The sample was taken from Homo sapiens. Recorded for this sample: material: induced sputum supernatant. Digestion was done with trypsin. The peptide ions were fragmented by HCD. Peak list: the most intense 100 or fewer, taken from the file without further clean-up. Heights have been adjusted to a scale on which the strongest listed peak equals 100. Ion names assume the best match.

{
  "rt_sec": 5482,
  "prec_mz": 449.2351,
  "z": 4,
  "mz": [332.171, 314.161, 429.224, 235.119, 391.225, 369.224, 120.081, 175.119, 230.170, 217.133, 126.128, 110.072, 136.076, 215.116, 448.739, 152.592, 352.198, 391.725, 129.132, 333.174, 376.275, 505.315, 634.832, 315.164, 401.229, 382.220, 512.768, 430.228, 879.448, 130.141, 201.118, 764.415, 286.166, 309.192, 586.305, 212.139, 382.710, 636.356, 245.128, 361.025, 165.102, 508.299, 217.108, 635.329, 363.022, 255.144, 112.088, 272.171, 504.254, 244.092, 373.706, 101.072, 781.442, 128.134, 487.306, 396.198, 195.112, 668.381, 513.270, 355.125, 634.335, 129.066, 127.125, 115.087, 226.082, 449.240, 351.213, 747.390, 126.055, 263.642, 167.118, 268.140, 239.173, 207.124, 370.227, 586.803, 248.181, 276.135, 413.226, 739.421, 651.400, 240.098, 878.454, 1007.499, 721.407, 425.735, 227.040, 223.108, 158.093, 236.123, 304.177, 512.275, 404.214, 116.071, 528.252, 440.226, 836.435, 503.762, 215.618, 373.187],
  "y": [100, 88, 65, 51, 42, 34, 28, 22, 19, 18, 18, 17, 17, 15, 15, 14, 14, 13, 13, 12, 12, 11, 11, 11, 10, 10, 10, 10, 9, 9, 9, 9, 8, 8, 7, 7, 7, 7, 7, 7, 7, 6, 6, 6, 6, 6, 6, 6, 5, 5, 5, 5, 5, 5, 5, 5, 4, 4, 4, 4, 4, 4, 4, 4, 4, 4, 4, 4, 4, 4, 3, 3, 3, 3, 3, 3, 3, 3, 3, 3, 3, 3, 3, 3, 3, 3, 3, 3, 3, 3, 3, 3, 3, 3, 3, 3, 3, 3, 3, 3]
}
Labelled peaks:
  175.119 y1
  272.171 y2
  369.224 y3
  781.442 y6
  391.225 y6++
  512.768 y8++
  586.305 y9++
  634.832 y10++
  235.119 b2
  332.171 b3
  429.224 b4
  215.116 b4++
  263.642 b5++
  158.093 y1-NH3
  255.144 y2-NH3
  351.213 y3-H2O
  352.198 y3-NH3
  508.299 y4-NH3
  636.356 y5-NH3
  764.415 y6-NH3
  382.710 y6-NH3++
  879.448 y7-NH3
  440.226 y7-NH3++
  1007.499 y8-NH3
  504.254 y8-NH3++
  217.108 b2-H2O
  314.161 b3-H2O
  207.124 a2
  304.177 a3
  401.229 a4
  167.118 internal-PP-CO
  195.112 internal-PP
  217.133 internal-PF-CO
  244.092 internal-QN(+0.98)
  245.128 internal-PF
  276.135 internal-FQ
  373.187 internal-PFQ
  382.220 internal-QRP
  413.226 internal-QQR
  528.252 internal-N(+0.98)QQR
  101.072 imm(Q)
  110.072 imm(H)
  112.088 imm(R-NH3)
  120.081 imm(F)
  215.618 b4++ isotope
  236.123 b2 isotope
  315.164 b3-H2O isotope
  333.174 b3 isotope
  370.227 y3 isotope
  391.725 y6++ isotope
  430.228 b4 isotope
  513.270 y8++ isotope
  586.803 y9++ isotope
  635.329 y10++ isotope
What it could be:
1. HPPPPPFQN(+0.98)QQRPPR: 95%
Mods: deamidation on N9 | Molecular formula: C81H120N26O21 | Calculated mass: 1792.9121 Da | Precursor error: -0.5 ppm | Matched intensity: 72% | Source protein: Proline-rich protein 4 (PRR4, Q16378) | Residues: 82-96 | Organism: Homo sapiens | Precursor neutral mass: 1792.911 Da | Stretches of unproven order: H1-P2, Q8-N9, Q10-R12